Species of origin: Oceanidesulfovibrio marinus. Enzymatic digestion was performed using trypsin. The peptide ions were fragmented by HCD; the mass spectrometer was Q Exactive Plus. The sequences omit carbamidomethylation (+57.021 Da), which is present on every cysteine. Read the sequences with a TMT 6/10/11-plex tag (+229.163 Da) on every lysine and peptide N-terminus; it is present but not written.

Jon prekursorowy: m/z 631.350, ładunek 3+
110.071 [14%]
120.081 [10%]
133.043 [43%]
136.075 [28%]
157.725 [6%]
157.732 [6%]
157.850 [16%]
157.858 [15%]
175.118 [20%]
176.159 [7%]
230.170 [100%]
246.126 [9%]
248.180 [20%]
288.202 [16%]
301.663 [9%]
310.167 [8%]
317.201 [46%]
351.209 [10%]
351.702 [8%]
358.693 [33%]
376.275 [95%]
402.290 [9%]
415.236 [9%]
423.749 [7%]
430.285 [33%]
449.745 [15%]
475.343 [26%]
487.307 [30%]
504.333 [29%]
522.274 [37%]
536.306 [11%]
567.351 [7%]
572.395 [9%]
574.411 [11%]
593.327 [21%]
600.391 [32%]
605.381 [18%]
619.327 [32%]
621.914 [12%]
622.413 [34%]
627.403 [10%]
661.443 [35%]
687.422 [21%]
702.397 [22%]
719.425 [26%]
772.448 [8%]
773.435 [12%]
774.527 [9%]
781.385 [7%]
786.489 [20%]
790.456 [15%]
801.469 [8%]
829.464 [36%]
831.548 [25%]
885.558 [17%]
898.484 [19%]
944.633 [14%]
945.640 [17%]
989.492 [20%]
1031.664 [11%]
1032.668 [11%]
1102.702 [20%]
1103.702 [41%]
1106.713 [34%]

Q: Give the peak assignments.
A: {"y1": 376.28, "y2": 504.33, "y3": 605.38, "y4": 719.43, "y5": 790.46, "b2": 522.27, "b3": 619.33, "b5": 829.46, "b6": 989.49, "y2-NH3": 487.31, "y4-NH3": 702.40, "y4-H2O²⁺": 351.21, "y4-NH3²⁺": 351.70, "y5-H2O": 772.45, "y5-NH3": 773.44, "a5": 801.47, "Imm-C(cam)": 133.04, "Imm-Y": 136.08, "cleaved tag": 230.17}

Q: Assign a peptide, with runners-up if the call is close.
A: YEPPLCLANTQK - 0.99

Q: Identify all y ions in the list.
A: y1, y2, y3, y4 and y5.

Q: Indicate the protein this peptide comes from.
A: Leucine-binding protein domain-containing protein (DQK91_04865, A0A6P1ZKL9), residues 80 to 91.

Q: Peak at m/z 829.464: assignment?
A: The ion at m/z 829.464 is b5, corresponding to the first 5 residues (YEPPL), charge 1+.

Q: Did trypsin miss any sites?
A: No, none.